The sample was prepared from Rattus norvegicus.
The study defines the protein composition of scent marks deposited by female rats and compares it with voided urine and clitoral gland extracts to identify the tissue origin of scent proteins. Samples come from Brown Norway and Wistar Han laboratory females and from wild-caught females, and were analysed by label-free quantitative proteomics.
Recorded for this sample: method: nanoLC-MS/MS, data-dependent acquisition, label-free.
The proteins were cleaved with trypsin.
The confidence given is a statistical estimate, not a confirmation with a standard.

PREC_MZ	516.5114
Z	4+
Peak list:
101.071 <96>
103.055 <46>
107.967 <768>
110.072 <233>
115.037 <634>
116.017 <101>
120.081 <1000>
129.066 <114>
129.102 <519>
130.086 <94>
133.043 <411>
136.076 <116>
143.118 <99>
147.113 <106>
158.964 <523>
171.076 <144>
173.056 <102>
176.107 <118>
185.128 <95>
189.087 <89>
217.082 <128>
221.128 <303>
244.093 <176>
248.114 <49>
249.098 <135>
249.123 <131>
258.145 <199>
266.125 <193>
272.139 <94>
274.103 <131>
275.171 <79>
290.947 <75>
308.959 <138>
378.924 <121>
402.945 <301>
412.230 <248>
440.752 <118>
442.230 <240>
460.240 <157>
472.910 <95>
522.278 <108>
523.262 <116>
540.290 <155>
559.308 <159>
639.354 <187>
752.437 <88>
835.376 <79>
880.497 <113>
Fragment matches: y1 +K (147.113) | y2 +Q (275.171) | y3 +H (412.230) | y4 +Q (540.290) | y5 +V (639.354) | y6 +L (752.437) | y8 +GA (880.497) | y8^2 (440.752) | b4 (460.240) | b5 +V (559.308) | y1-H2O (129.102) | y1-NH3 (130.086) | y2-NH3 (258.145) | y4-H2O (522.278) | y4-NH3 (523.262) | b4-H2O (442.230) | internal DGA (244.093) | internal TDG (274.103) | Q immonium (101.071) | H immonium (110.072) | F immonium (120.081) | C(cam) immonium (133.043)
Assignment: KTETVC[Carbamidomethyl]TFTDGALVQHQK
Match probability: 0.99
Modifications: carbamidomethylation on C6
Calculated monoisotopic mass: 2062.0153 Da
Precursor mass error: +0.6 ppm
Matched intensity: 50%
Backbone bonds with an ion: 9 of 17
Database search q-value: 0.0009
Order taken from the database: K1-T4, C6-D10, G11-A12